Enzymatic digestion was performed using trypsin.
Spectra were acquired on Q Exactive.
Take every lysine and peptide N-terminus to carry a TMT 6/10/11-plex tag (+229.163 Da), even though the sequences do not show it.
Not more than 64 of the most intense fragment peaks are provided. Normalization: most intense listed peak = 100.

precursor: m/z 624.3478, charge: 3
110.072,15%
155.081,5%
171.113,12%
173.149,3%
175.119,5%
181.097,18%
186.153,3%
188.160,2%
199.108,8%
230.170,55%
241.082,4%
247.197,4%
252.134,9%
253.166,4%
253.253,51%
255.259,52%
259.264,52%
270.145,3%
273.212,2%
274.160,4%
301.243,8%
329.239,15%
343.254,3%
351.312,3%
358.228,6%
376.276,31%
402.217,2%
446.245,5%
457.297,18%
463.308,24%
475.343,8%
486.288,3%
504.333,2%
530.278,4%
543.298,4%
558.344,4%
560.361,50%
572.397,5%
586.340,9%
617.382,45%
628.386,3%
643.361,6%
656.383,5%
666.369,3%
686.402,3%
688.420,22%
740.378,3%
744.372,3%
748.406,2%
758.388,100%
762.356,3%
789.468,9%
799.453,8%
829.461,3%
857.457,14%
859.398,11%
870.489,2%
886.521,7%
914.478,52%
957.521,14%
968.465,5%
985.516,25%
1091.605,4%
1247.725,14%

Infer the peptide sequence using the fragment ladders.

The precursor, m/z 624.3478 with charge state 3+, has neutral mass 1870.022 Da.

y ions in order from the C-terminus, measured from water plus a proton (19.018):
y1 376.276: +357.258 = K(+229.16)
y2 463.308: +87.032 = S
y3 560.361: +97.053 = P
y4 617.382: +57.021 = G
y5 688.420: +71.038 = A
y6 789.468: +101.048 = T
y7 886.521: +97.053 = P
MH+ minus the last y ion: 984.51 = unidentified residues

Start at 1.007 (a proton) and follow the b series from the N-terminus:
b1 329.239: +328.232 = V with the terminal +229.16
b2 457.297: +128.058 = Q
b3 586.340: +129.043 = E
b4 643.361: +57.021 = G
b5 758.388: +115.027 = D
b6 857.457: +99.069 = V
b7 914.478: +57.021 = G
b8 985.516: +71.038 = A

Matched to VQEGDVGAPTAGPSK, 1870.020 Da calc.

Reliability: 0.99
Assignments:
- 155.081: int GP
- 171.113: int PT-CO
- 181.097: int PT-H2O
- 199.108: int PT
- 230.170: whole tag
- 252.134: int APT-H2O
- 270.145: int APT
- 301.243: a1
- 329.239: b1
- 376.276: y1
- 457.297: b2
- 463.308: y2
- 558.344: a3
- 560.361: y3
- 586.340: b3
- 617.382: y4
- 643.361: b4
- 688.420: y5
- 740.378: b5-H2O
- 758.388: b5
- 789.468: y6
- 829.461: a6
- 857.457: b6
- 886.521: y7
- 914.478: b7
- 957.521: a8
- 985.516: b8